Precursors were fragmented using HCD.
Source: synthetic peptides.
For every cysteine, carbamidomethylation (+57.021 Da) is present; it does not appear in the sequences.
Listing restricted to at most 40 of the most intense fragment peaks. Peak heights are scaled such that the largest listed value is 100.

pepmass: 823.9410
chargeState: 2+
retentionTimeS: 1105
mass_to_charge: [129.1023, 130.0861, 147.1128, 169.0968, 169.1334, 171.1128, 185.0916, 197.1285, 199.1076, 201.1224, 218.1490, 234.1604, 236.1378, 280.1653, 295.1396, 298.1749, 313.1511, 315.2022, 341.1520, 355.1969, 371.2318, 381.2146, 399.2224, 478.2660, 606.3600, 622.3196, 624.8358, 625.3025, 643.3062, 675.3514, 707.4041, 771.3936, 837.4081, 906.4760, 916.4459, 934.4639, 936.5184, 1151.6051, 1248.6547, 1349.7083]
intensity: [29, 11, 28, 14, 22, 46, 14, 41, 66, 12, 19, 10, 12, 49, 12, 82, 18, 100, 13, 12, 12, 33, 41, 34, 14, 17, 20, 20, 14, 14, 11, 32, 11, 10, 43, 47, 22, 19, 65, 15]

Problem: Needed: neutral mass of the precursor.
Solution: 1645.867 Da. Working: subtract the proton mass 1.00728 from the m/z, then multiply by 2.

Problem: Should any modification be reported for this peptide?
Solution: No, none.

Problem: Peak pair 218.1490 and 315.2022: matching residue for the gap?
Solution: Measured gap 97.0532 versus residue mass 97.0528: a match to proline (P).

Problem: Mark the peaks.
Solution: 147.1128 y1, 218.1490 y2, 315.2022 y3, 478.2660 y4, 606.3600 y5, 707.4041 y6, 936.5184 y9, 1151.6051 y11, 1248.6547 y12, 624.8358 y12++, 1349.7083 y13, 675.3514 y13++, 199.1076 b2, 298.1749 b3, 399.2224 b4, 129.1023 y1-H2O, 130.0861 y1-NH3, 201.1224 y2-NH3, 280.1653 b3-H2O, 381.2146 b4-H2O, 171.1128 a2, 169.0968 PA internal, 169.1334 PV-CO internal, 185.0916 PS internal, 197.1285 PV internal, 295.1396 PSQ-H2O internal, 313.1511 PSQ internal

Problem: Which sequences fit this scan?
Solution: TPVTPSQGTATKYPAK
Est. probability: 99%
Lower-ranked matches: n/a

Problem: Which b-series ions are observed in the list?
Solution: b2, b3 and b4.

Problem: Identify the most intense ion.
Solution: The peak at m/z 315.2022 is the ion y3, which here means the last 3 residues (PAK), charge 1+.